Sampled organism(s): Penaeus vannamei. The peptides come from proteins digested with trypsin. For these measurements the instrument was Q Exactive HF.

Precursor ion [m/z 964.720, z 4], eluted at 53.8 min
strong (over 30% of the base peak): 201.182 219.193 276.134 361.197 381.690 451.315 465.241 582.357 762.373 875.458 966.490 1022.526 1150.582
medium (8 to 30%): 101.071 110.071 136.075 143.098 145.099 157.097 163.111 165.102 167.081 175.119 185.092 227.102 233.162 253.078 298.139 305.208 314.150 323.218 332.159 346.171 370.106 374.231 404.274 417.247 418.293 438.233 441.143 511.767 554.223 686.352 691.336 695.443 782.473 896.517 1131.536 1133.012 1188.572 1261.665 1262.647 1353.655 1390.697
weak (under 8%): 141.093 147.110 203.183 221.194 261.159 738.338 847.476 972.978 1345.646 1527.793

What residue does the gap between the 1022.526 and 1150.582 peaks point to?
The interval measures 128.056 and matches glutamine (Q), residue mass 128.059.

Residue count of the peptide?
It has 28 residues.

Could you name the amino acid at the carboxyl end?
Lysine, written K.

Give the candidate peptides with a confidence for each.
[iTRAQ8plex]-C[Carbamidomethyl]PEALFQPSFLGMESC[Carbamidomethyl]GIHETTYNSIMK[iTRAQ8plex] [very high]

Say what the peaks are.
y1 = 451.315, y2 = 582.357, y3 = 695.443, y4 = 782.473, y5 = 896.517, y8 = 1261.665, y10 = 1527.793, y14^2 = 972.978, y17^2 = 1131.536, y21^2 = 1353.655, b1 = 465.241, b3 = 691.336, b4 = 762.373, b5 = 875.458, b6 = 1022.526, b7 = 1150.582, internal PS-CO = 157.097, internal PS-H2O = 167.081, internal PS = 185.092, internal PE = 227.102, internal LF-CO = 233.162, internal LF = 261.159, internal FQ = 276.134, internal PEA = 298.139, internal PSF-H2O = 314.150, internal PSF = 332.159, internal PEALFQ = 686.352, Q immonium = 101.071, H immonium = 110.071, Y immonium = 136.075